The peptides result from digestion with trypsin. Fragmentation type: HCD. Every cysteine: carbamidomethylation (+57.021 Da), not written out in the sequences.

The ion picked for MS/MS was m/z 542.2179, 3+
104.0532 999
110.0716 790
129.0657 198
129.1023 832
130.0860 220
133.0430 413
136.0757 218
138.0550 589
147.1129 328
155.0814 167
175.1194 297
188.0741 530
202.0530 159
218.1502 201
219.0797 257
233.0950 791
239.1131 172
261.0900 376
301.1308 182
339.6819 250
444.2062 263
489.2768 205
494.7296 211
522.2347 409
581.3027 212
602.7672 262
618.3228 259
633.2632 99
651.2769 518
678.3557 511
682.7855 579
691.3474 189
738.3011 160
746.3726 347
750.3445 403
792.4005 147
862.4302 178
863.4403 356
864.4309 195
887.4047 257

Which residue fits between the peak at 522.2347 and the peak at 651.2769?
The interval measures 129.0422 and matches glutamine (Q) with deamidation, residue mass 129.0426.

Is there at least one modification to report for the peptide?
Affirmative: deamidation on Q9.

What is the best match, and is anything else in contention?
MECSETHVQ[Deamidated]GSCAK (almost certain, 99%)

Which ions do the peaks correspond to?
104.0532: immonium M, 110.0716: immonium H, 129.1023: y1-H2O+, 130.0860: y1-NH3+, 133.0430: immonium C(cam), 147.1129: y1+, 218.1502: y2+, 233.0950: a2+, 239.1131: int(TH), 261.0900: b2+, 444.2062: y8++, 494.7296: y9++, 522.2347: y5+, 602.7672: y11++, 633.2632: y6-H2O+, 651.2769: y6+, 682.7855: y12++, 738.3011: y13-H2O++, 750.3445: y7+, 887.4047: y8+